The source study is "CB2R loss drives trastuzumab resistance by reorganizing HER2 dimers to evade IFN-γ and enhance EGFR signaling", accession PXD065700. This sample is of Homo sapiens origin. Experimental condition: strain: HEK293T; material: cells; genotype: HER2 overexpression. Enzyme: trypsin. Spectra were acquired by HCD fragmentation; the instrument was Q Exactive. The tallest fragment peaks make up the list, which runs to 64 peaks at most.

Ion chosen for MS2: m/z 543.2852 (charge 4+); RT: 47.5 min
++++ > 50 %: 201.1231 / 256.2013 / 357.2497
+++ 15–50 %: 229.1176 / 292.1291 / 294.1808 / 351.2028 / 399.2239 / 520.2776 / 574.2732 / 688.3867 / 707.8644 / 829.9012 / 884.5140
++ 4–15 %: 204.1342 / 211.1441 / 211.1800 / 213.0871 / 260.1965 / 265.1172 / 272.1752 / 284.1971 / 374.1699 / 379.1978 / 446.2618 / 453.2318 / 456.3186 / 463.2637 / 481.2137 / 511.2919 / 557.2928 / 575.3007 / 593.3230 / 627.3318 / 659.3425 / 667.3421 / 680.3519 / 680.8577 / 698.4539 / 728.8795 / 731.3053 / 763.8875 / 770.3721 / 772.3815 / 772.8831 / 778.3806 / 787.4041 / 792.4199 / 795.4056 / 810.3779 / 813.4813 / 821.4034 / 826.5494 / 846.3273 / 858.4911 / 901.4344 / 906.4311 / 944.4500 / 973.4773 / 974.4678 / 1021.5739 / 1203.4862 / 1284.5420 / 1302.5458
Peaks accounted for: 256.2013 a2, 260.1965 y2, 284.1971 b2, 357.2497 y3, 399.2239 b3, 456.3186 y4, 511.2919 y10²⁺, 627.3318 b5, 667.3421 y18³⁺, 698.4539 y7, 707.8644 y13²⁺, 763.8875 y14-NH3²⁺, 772.3815 y14²⁺, 772.8831 y14²⁺ iso1, 813.4813 y8, 821.4034 y15-NH3²⁺, 829.9012 y15²⁺, 884.5140 y9, 1021.5739 y10
Sequence: [Carbamidomethyl]-LLDIDETEYHADGGKVPIK
ID confidence: more likely than not, 80%
Measured neutral mass: 2169.112 Da